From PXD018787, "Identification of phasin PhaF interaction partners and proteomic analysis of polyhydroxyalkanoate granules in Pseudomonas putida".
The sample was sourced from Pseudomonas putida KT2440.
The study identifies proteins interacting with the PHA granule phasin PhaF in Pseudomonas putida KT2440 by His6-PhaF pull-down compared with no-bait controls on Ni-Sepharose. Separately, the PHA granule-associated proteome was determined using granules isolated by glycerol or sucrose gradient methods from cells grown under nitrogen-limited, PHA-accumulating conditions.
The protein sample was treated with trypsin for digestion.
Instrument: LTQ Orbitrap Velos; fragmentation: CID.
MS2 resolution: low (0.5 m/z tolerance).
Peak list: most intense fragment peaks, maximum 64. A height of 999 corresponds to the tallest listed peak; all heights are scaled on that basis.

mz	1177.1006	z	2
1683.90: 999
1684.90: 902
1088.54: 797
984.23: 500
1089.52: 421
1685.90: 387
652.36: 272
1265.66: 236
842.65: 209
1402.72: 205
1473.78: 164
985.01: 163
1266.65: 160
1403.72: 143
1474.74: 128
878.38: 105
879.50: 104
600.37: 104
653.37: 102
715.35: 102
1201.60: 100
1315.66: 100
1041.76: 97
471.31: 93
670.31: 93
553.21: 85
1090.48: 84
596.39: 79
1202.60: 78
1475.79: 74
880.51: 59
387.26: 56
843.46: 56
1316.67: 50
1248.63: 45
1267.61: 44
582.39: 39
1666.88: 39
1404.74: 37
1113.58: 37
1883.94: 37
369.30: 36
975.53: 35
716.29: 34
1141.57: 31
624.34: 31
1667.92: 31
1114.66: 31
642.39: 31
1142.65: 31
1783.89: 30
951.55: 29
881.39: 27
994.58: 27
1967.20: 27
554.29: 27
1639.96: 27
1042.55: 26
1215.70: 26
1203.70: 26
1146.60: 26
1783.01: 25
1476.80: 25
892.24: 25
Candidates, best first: {"(+57.02)-LTDPSVPIASNLPLYDEPAQR": 0.65, "LTD(+57.02)PSVPIASNLPLYDEPAQR": 0.05}
The peaks do not settle the modification site.
Observed mass: 2352.187 Da
Explained peaks (best match):
- 1683.90: y15
- 1684.90: y15 isotope
- 1088.54: y9
- 984.23: y18++
- 1089.52: y9 isotope
- 652.36: b6-H2O
- 1265.66: b12
- 842.65: y15++
- 1402.72: y12
- 1473.78: y13
- 1266.65: b12 isotope
- 1403.72: y12 isotope
- 1474.74: y13 isotope
- 878.38: y7
- 600.37: y5
- 653.37: b6-H2O isotope
- 715.35: y6
- 1201.60: y10
- 1315.66: y11
- 1041.76: y19++
- 471.31: y4
- 670.31: b6
- 553.21: b5-H2O
- 1202.60: y10 isotope
- 1475.79: b14
- 880.51: b8
- 387.26: b3
- 1316.67: y11 isotope
- 1248.63: b12-NH3
- 582.39: y5-H2O
- 1666.88: y15-NH3
- 369.30: b3-H2O
- 716.29: y6 isotope
- 1667.92: y15-NH3 isotope
- 642.39: a6
- 1783.89: y16 isotope
- 951.55: b9
- 881.39: b8 isotope
- 1783.01: y16
- 1476.80: b14 isotope
- 892.24: y16++